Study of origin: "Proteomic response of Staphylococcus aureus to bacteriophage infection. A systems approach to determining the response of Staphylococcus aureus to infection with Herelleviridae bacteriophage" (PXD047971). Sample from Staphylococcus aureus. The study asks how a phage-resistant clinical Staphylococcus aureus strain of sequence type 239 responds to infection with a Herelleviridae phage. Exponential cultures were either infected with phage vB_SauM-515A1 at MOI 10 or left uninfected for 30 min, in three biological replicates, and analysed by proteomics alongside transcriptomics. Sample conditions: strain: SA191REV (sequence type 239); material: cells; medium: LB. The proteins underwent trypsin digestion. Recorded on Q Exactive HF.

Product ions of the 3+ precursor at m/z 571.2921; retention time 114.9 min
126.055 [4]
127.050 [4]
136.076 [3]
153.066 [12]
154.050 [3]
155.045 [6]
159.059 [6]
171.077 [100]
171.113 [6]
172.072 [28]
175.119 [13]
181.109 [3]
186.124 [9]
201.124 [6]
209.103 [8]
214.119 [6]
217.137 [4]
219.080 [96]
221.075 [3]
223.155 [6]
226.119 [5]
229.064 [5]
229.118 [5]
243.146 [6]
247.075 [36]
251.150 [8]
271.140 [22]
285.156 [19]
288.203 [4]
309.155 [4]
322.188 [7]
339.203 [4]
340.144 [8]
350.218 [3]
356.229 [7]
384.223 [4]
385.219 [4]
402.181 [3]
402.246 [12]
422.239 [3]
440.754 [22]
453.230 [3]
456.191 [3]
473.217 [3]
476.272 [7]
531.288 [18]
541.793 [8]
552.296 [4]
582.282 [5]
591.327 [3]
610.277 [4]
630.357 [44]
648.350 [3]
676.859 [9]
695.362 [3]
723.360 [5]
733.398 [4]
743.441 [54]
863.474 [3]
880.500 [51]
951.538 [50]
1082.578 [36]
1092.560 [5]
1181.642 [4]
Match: DMLGNVMAHLVENIR - firm
Modifications: none; Formula: C72H122N22O22S2; Explained intensity: 76%; Bond coverage: 13 of 14; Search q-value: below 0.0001; Protein: Methionine--tRNA ligase (metG, P67578)
Labelled peaks: internal-LG at 171.113 | internal-GN at 172.072 | y(1)+ at 175.119 | internal-AH-CO at 181.109 | internal-NV-CO at 186.124 | internal-VE-CO at 201.124 | internal-AH at 209.103 | internal-NV at 214.119 | a(2)+ at 219.080 | internal-HL-CO at 223.155 | b(2)-H2O+ at 229.064 | internal-VE at 229.118 | b(2)+ at 247.075 | internal-HL at 251.150 | internal-GNV at 271.140 | internal-LGN at 285.156 | y(2)+ at 288.203 | internal-AHL at 322.188 | internal-MAH at 340.144 | internal-HLV at 350.218 | internal-LGNV at 384.223 | y(3)-NH3+ at 385.219 | internal-GNVM at 402.181 | y(3)+ at 402.246 | y(7)++ at 440.754 | internal-MAHL at 453.230 | y(8)++ at 476.272 | y(4)+ at 531.288 | y(9)++ at 541.793 | y(10)++ at 591.327 | y(5)+ at 630.357 | y(11)++ at 648.350 | y(12)++ at 676.859 | y(13)++ at 733.398 | y(6)+ at 743.441 | y(7)-NH3+ at 863.474 | y(7)+ at 880.500 | y(8)+ at 951.538 | y(9)+ at 1082.578 | y(10)+ at 1181.642